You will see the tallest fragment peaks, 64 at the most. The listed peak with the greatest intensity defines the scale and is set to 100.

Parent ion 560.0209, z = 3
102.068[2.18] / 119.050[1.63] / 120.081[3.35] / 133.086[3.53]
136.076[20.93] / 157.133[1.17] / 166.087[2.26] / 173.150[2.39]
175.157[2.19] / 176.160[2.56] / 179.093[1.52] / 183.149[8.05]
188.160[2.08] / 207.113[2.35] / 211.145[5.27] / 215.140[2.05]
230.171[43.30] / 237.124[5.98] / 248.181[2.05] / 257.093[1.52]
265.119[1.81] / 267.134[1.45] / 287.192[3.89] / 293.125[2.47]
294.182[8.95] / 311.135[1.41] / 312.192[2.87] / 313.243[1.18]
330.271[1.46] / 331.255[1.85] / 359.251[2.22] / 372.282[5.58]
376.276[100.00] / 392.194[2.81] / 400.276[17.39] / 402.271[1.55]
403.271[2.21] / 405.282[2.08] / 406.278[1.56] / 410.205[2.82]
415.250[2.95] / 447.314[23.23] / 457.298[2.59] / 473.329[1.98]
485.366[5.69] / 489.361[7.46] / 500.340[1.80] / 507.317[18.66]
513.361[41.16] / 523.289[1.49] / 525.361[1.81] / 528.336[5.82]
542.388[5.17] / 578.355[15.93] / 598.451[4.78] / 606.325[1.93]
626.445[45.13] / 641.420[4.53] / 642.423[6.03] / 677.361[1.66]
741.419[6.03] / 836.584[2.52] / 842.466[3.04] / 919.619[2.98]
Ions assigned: 376.276 is y1; 507.317 is y2; 578.355 is y3; 741.419 is y4; 842.466 is y5; 287.192 is b1; 400.276 is b2; 513.361 is b3; 626.445 is b4; 836.584 is b6; 359.251 is y1-NH3; 919.619 is b7-H2O; 372.282 is a2; 485.366 is a3; 598.451 is a4; 183.149 is internal LP-CO; 211.145 is internal LP; 215.140 is internal LT; 237.124 is internal TY-CO; 265.119 is internal TY; 294.182 is internal PLT-H2O; 312.192 is internal PLT; 136.076 is immonium Y; 230.171 is whole tag
Peptide candidates:
  (+229.16)-GLLLPLTYAMK(+229.16) - very strong
Calculated monoisotopic mass: 1677.0305 Da; Intensity explained: 75%; Protein match: Cytochrome c1, heme protein, mitochondrial (Cyc1, Q9D0M3); Residues: 297-307; Precursor neutral mass: 1677.041 Da; Termini: one end was not made by the enzyme

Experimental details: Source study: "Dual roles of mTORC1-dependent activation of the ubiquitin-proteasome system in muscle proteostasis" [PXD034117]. The biological source of the sample is Mus musculus. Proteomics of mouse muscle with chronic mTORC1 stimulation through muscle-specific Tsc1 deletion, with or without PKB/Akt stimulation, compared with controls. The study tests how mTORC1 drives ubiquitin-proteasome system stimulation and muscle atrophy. Sample conditions: material: skeletal muscle. Proteolysis was carried out with trypsin. The measurements were made on Q Exactive HF.